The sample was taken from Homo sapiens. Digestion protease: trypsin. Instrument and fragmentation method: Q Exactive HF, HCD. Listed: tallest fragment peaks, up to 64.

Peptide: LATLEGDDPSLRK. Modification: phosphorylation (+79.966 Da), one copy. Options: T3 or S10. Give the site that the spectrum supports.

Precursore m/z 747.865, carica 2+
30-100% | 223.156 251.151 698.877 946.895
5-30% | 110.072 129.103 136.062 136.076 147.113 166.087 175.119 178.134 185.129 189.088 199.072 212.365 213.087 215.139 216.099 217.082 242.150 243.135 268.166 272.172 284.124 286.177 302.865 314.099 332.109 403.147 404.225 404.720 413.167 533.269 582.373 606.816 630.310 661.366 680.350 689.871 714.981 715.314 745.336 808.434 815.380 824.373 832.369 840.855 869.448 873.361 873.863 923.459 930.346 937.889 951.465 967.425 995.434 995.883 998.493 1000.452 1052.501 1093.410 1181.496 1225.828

b3 at 286.177, y5 at 680.350 and y8 at 967.425 can be matched with the modification on S10, but not with it on T3. Localized to S10: LATLEGDDPS(ph)LRK.

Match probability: 0.99
Identified fragments:
y1-H2O	129.103
y1	147.113
b2	185.129
b3-H2O	268.166
b3	286.177
y5-H3PO4	582.373
y11-H3PO4(2+)	606.816
y5	680.350
precursor-H3PO4(2+)	698.877
b8	815.380
y8-H3PO4	869.448
y8	967.425
y9-H3PO4	998.493